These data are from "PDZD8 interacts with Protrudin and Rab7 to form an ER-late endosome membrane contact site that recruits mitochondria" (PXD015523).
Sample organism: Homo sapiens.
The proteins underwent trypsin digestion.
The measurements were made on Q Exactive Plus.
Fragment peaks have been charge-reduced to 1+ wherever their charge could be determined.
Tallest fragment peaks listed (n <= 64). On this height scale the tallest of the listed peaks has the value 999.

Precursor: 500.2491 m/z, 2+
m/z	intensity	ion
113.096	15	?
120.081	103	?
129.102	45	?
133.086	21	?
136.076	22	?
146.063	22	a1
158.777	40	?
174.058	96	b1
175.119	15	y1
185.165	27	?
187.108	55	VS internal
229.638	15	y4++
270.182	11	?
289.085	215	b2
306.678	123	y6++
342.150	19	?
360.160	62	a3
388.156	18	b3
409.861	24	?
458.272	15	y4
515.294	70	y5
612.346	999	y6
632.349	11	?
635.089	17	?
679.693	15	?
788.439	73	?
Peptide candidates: {"(+42.01)-MDVPGPVSR": "99%"}
PTMs: acetylation on the N-terminus
Formula: C42H70N12O14S
Explained intensity: 79%
From protein: Thiamine transporter 1 (SLC19A2, O60779)
Species: Homo sapiens